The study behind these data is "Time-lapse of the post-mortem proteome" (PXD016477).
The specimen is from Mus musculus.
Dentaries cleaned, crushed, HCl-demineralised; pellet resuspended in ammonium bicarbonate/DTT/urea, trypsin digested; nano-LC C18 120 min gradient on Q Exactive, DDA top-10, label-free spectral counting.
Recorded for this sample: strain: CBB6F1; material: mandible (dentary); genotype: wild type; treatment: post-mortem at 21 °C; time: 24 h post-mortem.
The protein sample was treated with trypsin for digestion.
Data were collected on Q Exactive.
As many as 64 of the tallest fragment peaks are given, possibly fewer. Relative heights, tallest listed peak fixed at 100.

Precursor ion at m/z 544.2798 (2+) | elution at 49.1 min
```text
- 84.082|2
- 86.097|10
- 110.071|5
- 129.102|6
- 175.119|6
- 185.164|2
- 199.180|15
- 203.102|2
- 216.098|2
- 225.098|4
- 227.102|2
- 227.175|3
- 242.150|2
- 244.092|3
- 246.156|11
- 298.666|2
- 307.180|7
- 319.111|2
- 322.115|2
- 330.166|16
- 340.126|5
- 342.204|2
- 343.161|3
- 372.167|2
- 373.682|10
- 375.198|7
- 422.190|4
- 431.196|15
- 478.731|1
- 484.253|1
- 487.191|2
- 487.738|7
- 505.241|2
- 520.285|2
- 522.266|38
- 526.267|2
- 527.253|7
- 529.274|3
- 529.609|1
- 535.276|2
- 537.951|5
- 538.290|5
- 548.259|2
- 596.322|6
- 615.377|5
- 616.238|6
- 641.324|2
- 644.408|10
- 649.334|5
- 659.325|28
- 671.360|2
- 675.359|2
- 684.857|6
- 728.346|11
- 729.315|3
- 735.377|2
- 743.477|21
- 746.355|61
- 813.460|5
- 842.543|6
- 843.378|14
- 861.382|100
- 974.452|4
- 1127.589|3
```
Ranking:
- LIDSHFEAR (almost certain, 99%)
Elemental formula: C48H74N14O15
Precursor error: -0.7 ppm
Share of listed intensity explained: 72%
Bonds covered: 8 of 8
Protein match: Troponin T, fast skeletal muscle (Tnnt3, Q9QZ47)
Position in protein: 88-96
Protein's organism: Mus musculus
Observed mass: 1086.545 Da
Residues the ladder does not order: none
Peak labels: 86.097 (Imm-L/I) | 110.071 (Imm-H) | 175.119 (y(1)) | 199.180 (a(2)) | 225.098 (int(SH)) | 227.175 (b(2)) | 246.156 (y(2)) | 322.115 (int(DSH-H2O)) | 330.166 (y(5)++) | 340.126 (int(DSH)) | 342.204 (b(3)) | 372.167 (int(SHF)) | 373.682 (y(6)++) | 375.198 (y(3)) | 422.190 (y(7)-H2O++) | 431.196 (y(7)++) | 478.731 (y(8)-H2O++) | 487.191 (int(DSHF)) | 487.738 (y(8)++) | 505.241 (y(4)-NH3) | 522.266 (y(4)) | 535.276 (p-H2O++) | 659.325 (y(5)) | 728.346 (y(6)-H2O) | 746.355 (y(6)) | 843.378 (y(7)-H2O) | 861.382 (y(7))